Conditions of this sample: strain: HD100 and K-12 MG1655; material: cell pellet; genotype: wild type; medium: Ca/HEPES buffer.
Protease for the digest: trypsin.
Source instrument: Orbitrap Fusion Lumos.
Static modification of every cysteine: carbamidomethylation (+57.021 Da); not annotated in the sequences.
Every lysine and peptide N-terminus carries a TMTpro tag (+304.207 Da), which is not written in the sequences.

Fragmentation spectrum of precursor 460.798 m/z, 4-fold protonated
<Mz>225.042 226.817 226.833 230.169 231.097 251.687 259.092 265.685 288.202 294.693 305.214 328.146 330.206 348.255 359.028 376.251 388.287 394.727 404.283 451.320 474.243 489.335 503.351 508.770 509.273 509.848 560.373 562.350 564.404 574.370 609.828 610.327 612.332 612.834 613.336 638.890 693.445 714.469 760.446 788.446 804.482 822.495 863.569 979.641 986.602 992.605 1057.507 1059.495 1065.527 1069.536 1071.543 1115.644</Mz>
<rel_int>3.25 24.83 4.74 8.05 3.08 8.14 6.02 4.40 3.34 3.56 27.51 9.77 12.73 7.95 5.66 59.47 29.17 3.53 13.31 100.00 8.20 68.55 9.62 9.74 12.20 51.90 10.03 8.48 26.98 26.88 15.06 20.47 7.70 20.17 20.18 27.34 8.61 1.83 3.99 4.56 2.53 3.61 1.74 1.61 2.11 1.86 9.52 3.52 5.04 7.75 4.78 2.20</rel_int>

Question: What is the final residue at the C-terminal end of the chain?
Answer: Lysine (K)

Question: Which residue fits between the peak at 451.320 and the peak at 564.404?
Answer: The gap equals 113.084 and corresponds to leucine or isoleucine (L/I), which has a residue mass of 113.084.

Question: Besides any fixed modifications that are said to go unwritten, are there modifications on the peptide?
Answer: The answer is no.

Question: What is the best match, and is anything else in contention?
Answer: ALPKEEIK
ID confidence: confident

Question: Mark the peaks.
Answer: y1+ = 451.320, y2+ = 564.404, y3+ = 693.445, y4+ = 822.495, b1+ = 376.251, b2+ = 489.335, b4++ = 509.848, b5++ = 574.370, b6++ = 638.890, y4-H2O+ = 804.482, a1+ = 348.255, int(EE-CO) = 231.097, int(EE) = 259.092, int(KE) = 562.350, int(PKEE) = 788.446, whole tag = 305.214

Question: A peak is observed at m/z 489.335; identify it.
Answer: For m/z 489.335, the assignment is b2+: the first 2 residues (AL), charge 1+.

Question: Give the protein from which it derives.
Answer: FecR protein domain-containing protein (Bd2642, Q6MJX4), residues 195 to 202.

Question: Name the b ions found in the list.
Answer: b1, b2, b4, b5 and b6.